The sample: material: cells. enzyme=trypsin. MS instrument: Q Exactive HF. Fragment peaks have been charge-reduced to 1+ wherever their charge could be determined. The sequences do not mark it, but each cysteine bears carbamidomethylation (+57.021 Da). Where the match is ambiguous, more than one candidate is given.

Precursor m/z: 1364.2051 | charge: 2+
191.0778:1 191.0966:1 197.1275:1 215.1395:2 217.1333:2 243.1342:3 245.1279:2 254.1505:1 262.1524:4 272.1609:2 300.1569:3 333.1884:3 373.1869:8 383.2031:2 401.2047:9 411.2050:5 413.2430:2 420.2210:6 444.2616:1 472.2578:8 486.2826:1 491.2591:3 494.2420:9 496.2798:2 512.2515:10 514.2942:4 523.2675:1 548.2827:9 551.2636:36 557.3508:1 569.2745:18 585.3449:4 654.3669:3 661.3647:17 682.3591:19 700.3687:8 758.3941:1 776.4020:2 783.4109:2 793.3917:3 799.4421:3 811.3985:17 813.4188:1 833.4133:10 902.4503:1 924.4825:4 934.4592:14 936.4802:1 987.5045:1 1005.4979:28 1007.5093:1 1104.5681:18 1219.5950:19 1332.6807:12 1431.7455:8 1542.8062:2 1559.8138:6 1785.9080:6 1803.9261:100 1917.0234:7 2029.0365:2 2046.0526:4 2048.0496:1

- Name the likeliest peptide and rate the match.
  {"(pyro)-QWLTGLELPFQVIDVATGDLGASASR": "firm, 99%"}

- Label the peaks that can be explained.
  197.1275,int LT-18
215.1395,int LT
243.1342,int LE
245.1279,y2-17
254.1505,int LTG-18
262.1524,y2
272.1609,int LTG
300.1569,int GLE
333.1884,y3
373.1869,int PFQ
401.2047,int TGLE
411.2050,b3
413.2430,int GLEL
420.2210,y4
472.2578,int PFQV
491.2591,y5
494.2420,b4-18
512.2515,b4
548.2827,y6
551.2636,b5-18
569.2745,b5
585.3449,int PFQVI
654.3669,a6
661.3647,y7
682.3591,b6
700.3687,int PFQVID
783.4109,a7
793.3917,b7-18
811.3985,b7
833.4133,y9
924.4825,b8
934.4592,y10
1005.4979,y11
1104.5681,y12
1219.5950,y13
1332.6807,y14
1431.7455,y15
1559.8138,y16
1785.9080,y18-18
1803.9261,y18
1917.0234,y19
2029.0365,y20-17
2046.0526,y20